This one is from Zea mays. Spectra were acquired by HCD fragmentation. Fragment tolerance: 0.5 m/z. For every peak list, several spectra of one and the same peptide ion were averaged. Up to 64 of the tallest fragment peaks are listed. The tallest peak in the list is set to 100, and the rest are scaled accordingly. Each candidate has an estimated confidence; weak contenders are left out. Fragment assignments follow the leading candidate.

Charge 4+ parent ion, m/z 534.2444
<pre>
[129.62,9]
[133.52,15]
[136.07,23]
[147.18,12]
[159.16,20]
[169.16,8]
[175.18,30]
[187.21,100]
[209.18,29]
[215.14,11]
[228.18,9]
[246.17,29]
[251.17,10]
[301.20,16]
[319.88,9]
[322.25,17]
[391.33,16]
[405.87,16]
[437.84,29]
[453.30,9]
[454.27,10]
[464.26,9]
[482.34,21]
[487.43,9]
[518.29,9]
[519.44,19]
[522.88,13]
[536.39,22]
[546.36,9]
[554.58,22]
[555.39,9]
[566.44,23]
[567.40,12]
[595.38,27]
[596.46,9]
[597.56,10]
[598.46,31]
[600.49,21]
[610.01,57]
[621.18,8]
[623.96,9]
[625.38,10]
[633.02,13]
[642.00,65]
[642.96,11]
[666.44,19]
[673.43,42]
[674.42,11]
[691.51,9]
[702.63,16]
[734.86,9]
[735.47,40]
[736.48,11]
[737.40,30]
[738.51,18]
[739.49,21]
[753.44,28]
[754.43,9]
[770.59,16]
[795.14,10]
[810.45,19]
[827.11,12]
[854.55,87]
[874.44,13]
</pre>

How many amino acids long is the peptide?
Length: 18 residues.

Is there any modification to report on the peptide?
Yes, record oxidation on M15.

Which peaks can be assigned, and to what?
y1+	175.18
y3+	453.30
y5+	737.40
y6+	874.44
y7++	519.44
y9++	598.46
y10++	642.00
y11++	691.51
y12++	734.86
y13++	770.59
y14++	827.11
b4+	482.34
b5+	595.38
b6+	666.44
b7+	753.44
b4-H2O+	464.26
a2+	246.17
a4+	454.27
imm. Y	136.07
imm. W	159.16
b5+ isotope	596.46
y5+ isotope	738.51
b7+ isotope	754.43

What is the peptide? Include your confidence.
1. SWAHLASVSSAYHHM[Oxidation]YDR	99%

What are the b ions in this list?
b4, b5, b6 and b7.

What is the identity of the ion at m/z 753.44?
Peak m/z 753.44 -> b7+: the first 7 residues (SWAHLAS), charge 1+.

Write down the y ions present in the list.
y1, y3, y5, y6, y7, y9, y10, y11, y12, y13 and y14.